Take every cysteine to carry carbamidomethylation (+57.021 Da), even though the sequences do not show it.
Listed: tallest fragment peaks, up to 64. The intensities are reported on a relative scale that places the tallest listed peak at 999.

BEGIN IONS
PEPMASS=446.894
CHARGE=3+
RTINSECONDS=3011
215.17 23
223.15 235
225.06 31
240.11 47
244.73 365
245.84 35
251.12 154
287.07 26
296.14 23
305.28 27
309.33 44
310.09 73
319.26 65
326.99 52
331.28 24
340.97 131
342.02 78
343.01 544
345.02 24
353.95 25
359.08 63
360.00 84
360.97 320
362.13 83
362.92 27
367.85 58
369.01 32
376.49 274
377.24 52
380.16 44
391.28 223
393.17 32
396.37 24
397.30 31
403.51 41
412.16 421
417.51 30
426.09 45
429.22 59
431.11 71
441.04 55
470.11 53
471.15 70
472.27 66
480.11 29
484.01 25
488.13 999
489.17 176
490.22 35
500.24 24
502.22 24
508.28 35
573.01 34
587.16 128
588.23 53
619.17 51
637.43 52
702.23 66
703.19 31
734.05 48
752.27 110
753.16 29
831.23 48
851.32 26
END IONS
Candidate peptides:
  EDIMVM(+15.99)DTKLK (30%)
  EDIM(+15.99)VMDTKLK (5%)
Too few site-determining ions to place the modification firmly.
Neutral mass: 1337.660 Da
What each peak is (first sequence):
  251.12 y6³⁺
  376.49 y6²⁺
  587.16 y5-NH3

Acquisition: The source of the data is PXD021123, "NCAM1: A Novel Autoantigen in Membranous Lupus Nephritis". Sample origin: Homo sapiens. The digest was prepared with trypsin. Instrument: Orbitrap Fusion Lumos. Low-resolution MS/MS; allow 0.5 m/z on fragment masses.